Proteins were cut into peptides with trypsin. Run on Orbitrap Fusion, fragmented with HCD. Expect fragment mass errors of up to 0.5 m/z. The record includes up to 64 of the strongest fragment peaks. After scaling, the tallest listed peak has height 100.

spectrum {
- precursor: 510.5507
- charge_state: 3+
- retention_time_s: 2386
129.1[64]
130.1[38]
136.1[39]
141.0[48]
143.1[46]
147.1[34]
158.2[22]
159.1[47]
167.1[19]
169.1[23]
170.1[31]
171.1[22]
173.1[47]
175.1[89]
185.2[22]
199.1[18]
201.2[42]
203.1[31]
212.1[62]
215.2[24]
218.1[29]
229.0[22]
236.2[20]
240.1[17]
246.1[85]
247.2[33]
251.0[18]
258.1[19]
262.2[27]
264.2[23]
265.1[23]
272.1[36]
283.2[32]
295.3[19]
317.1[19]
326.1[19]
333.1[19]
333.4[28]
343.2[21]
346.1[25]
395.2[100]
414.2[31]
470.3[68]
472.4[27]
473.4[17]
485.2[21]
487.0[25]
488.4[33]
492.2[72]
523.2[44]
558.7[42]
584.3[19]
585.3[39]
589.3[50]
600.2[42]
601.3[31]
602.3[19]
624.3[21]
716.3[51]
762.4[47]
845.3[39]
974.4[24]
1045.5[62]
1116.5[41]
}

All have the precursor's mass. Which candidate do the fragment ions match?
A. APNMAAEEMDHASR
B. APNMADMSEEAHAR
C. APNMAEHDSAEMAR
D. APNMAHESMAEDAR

Candidate A: APNMAAEEMDHASR.

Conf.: very strong
Fragment ions: 141.0 a2, 158.2 y1-NH3 or y3-H2O 2+, 167.1 y3 2+, 169.1 b2, 175.1 y1, 262.2 y2, 265.1 b3-H2O, 283.2 b3, 333.1 y3, 343.2 b7 2+, 414.2 b4, 470.3 y4, 485.2 b5, 523.2 y9 2+, 558.7 y10 2+, 585.3 y5, 624.3 y11 2+, 716.3 y6, 845.3 y7, 974.4 y8, 1045.5 y9, 1116.5 y10